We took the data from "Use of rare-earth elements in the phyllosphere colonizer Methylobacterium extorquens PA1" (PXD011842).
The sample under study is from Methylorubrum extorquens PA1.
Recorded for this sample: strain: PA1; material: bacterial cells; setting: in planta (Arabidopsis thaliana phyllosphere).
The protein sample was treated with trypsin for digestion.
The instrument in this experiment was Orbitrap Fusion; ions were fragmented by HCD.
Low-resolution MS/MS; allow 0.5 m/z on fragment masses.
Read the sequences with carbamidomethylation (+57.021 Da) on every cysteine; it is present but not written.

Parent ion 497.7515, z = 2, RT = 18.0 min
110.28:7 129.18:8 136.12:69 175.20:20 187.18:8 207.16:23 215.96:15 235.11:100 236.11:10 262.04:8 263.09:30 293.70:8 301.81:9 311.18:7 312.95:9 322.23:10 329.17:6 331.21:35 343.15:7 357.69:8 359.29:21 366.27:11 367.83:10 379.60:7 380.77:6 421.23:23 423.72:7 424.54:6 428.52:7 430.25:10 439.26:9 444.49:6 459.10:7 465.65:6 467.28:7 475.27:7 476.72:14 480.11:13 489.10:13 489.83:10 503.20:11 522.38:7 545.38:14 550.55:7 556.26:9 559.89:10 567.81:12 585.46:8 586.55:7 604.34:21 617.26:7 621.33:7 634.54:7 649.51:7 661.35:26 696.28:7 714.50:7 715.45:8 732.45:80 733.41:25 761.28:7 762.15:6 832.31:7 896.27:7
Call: VYAGTGDGVR
Posterior probability: 99%
Elemental formula: C42H67N13O15
Monoisotopic mass: 993.4880 Da
Precursor mass error: +0.5 ppm
Matched intensity: 49%
Bond coverage: 6 of 9
Neutral mass: 993.488 Da
Fragment annotation: 235.11: a2 | 732.45: y8 | 136.12: immonium Y | 331.21: y3 | 263.09: b2 | 661.35: y7 | 733.41: y8 M+1 | 604.34: y6 | 175.20: y1 | 489.10: precursor-H2O++ | 503.20: y5 | 715.45: y8-NH3 | 714.50: y8-H2O